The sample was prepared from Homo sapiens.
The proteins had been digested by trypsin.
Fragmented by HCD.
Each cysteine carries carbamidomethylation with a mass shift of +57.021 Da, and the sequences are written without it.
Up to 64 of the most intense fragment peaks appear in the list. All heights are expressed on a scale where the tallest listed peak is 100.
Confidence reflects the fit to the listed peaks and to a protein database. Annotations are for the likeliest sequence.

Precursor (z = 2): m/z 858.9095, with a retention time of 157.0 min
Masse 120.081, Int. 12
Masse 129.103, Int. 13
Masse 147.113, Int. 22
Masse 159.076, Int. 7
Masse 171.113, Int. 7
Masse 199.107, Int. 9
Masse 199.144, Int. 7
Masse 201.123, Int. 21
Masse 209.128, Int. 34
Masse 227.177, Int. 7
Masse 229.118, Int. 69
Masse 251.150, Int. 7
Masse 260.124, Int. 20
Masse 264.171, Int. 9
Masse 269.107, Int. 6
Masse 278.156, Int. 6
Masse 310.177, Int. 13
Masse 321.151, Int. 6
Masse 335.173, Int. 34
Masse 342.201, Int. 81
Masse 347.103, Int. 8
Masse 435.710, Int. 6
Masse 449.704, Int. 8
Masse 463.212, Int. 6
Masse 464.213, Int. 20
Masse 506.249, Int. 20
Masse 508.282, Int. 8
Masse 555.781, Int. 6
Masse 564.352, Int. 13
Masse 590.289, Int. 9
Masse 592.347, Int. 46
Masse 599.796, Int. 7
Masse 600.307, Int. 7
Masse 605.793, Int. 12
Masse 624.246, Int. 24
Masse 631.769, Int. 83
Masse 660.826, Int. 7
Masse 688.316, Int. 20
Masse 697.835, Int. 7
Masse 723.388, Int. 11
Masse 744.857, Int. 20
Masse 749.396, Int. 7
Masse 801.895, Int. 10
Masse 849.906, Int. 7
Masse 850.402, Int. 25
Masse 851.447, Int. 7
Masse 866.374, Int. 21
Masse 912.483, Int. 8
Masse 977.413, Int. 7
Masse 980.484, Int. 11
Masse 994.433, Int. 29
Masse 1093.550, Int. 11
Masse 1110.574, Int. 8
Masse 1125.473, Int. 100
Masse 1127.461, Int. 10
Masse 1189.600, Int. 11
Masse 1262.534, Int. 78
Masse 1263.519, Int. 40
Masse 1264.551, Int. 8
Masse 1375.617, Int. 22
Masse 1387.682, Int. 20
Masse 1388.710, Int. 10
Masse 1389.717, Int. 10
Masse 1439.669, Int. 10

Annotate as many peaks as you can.
147.11 y1 | 278.16 y2 | 335.17 y3 | 464.21 y4 | 624.25 y5 | 866.37 y7 | 994.43 y8 | 1125.47 y9 | 1262.53 y10 | 631.77 y10++ | 1375.62 y11 | 688.32 y11++ | 744.86 y12++ | 229.12 b2 | 342.20 b3 | 592.35 b5 | 723.39 b6 | 851.45 b7 | 980.48 b8 | 1439.67 b12 | 129.10 y1-H2O | 977.41 y8-NH3 | 201.12 a2 | 564.35 a5 | 849.91 precursor-H2O++ | 850.40 precursor-NH3++ | 227.18 internal LL | 251.15 internal LH | 269.11 internal HM | 347.10 internal CEG

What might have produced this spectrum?
DLLLHMQELCEGMK
Match probability: 99%
Competing matches: none found

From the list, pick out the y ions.
y1, y2, y3, y4, y5, y7, y8, y9, y10, y11 and y12.

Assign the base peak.
The ion observed at m/z 1125.473 is y9. It represents the last 9 residues (MQELCEGMK), charge 1+.

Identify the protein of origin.
Inhibitor of nuclear factor kappa-B kinase subunit epsilon (IKBKE, Q14164), residues 678 to 691.

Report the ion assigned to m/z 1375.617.
m/z 1375.617 represents y11, namely the last 11 residues (LHMQELCEGMK), charge 1+.